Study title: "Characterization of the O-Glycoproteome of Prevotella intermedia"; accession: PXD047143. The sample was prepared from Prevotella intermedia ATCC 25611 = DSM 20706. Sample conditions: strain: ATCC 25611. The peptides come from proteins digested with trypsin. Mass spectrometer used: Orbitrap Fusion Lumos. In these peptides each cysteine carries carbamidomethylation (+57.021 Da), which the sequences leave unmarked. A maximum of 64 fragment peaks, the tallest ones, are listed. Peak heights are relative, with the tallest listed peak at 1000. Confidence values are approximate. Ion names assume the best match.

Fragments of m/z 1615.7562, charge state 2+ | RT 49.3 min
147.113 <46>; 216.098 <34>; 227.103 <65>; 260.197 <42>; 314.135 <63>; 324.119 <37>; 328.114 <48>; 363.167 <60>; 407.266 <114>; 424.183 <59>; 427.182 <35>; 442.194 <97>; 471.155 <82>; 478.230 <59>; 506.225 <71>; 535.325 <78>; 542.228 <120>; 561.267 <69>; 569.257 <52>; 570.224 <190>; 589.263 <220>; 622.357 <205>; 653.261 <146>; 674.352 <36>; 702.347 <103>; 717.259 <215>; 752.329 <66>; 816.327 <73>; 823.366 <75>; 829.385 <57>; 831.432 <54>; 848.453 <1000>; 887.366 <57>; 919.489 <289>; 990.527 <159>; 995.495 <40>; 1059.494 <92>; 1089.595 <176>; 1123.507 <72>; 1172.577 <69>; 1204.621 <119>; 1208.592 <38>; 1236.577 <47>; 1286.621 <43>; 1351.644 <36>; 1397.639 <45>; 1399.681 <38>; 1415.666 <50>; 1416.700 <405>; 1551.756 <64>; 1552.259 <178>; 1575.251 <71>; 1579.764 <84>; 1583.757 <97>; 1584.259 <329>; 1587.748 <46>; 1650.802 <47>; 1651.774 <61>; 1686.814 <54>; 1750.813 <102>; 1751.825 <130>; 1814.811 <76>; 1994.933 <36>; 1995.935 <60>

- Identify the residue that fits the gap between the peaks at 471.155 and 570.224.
  gap=99.069; residue=valine (V); residue mass=99.068

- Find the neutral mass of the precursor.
  Subtract 1.00728 from the m/z and multiply the result by 2: 3229.498 Da.

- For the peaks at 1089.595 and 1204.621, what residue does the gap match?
  A residue mass of 115.027, that of aspartate (D), matches the observed gap of 115.026.

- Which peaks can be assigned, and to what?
    147.113 y1 +K
  260.197 y2 +I
  407.266 y3 +F
  535.325 y4 +Q
  622.357 y5 +S
  848.453 y7 +PE
  919.489 y8 +A
  990.527 y9 +A
  1089.595 y10 +V
  1204.621 y11 +D
  1416.700 y13 +PD
  1579.764 y14 +Y
  1650.802 y15 +A
  1994.933 y18 +NET
  1172.577 y21++ +VHL
  324.119 b3 +[Gln->pyro-Glu]-QPD
  471.155 b4 +M[Oxidation]
  570.224 b5 +V
  717.259 b6 +M[Oxidation]
  816.327 b7 +V
  887.366 b8 +A
  1236.577 b11 +VHL
  1814.811 b16
  831.432 y7-NH3
  1399.681 y13-NH3
  506.225 b5-CH4SO
  653.261 b6-CH4SO
  752.329 b7-CH4SO
  823.366 b8-CH4SO
  1059.494 b10-CH4SO
  1286.621 b12-CH4SO
  1415.666 b13-CH4SO
  1587.748 b15-CH4SO
  1750.813 b16-CH4SO
  542.228 a5
  1583.757 p-CH4SO++
  216.098 int(SQ)
  227.103 int(PE)
  314.135 int(PES)
  328.114 int(PDD)
  363.167 int(SQF)
  427.182 int(PDDV)
  442.194 int(PESQ)
  569.257 int(PDDVAA)
  589.263 int(PESQF)
  702.347 int(PESQFI)
  1584.259 p-CH4SO++ isotope
  1751.825 b16-CH4SO isotope
  1995.935 y18 isotope

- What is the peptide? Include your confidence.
  1) [Gln->pyro-Glu]-QPDM[Oxidation]VM[Oxidation]VAVHLNETAYPDDVAAPESQFIK - 99%

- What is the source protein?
  Hemin-binding protein (CUC04_06160, A0A2G9IGV6), residues 352 to 380; the same sequence is also encoded elsewhere (other genes: 1).

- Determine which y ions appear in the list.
  y1, y2, y3, y4, y5, y7, y8, y9, y10, y11, y13, y14, y15, y18 and y21.